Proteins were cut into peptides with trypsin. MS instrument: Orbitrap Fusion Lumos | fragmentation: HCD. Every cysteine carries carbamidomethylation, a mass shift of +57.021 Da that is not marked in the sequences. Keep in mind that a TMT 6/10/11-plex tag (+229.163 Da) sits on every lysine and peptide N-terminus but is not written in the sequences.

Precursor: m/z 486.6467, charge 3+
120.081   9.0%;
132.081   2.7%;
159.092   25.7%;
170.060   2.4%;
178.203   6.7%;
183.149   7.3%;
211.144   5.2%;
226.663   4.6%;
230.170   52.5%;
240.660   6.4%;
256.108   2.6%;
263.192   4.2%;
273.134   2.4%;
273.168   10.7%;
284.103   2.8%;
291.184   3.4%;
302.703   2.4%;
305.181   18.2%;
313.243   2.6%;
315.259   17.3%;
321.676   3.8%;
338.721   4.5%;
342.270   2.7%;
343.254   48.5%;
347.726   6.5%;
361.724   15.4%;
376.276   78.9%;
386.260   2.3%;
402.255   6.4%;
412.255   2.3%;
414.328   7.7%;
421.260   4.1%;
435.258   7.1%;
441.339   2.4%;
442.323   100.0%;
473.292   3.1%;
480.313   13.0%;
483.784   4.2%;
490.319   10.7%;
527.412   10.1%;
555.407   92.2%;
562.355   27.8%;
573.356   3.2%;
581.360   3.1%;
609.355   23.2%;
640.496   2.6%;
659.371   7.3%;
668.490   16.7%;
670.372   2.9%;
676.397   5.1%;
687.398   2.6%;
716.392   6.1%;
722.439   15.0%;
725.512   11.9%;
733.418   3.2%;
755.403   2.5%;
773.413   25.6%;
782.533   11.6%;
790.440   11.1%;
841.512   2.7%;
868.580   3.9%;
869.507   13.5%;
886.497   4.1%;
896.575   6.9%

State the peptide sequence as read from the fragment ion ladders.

Precursor at m/z 486.6467 and 3+, hence neutral mass 1456.918 Da.

y ladder from the C-terminus, baseline water + proton = 19.018:
y1 376.276: +357.258 = K(+229.16)
y2 562.355: +186.079 = W
y3 676.397: +114.042 = N
y4 733.418: +57.021 = G
y5 790.440: +57.022 = G
MH+ exceeds the last y ion by 667.49, corresponding to a gap (residues unknown)

The b ladder begins at 1.007 (a proton) and is read from the N-terminus:
b1 343.254: +342.247 = L/I with the terminal +229.16
b2 442.323: +99.069 = V
b3 555.407: +113.084 = L/I
b4 668.490: +113.083 = L/I
b5 725.512: +57.022 = G
b6 782.533: +57.021 = G
b7 896.575: +114.042 = N
The last b ion falls 543.34 short of MH+ minus water, which corresponds to a gap, perhaps K(+229.16) + W

Record: peptide IVILGGNWK, matched; mass 1456.917 Da, calculated. Telling L from I takes more than these masses.

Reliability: very high
Assigned peaks: y1 (376.276) | y2 (562.355) | y3 (676.397) | y4 (733.418) | y5 (790.440) | b1 (343.254) | b2 (442.323) | b3 (555.407) | b4 (668.490) | b5 (725.512) | b6 (782.533) | b7 (896.575) | y2-NH3++ (273.168) | y3-NH3 (659.371) | y4-NH3 (716.392) | y5-NH3 (773.413) | y6-NH3 (886.497) | a1 (315.259) | a2 (414.328) | a3 (527.412) | a4 (640.496) | a7 (868.580) | Imm-W (159.092) | tag ion (230.170)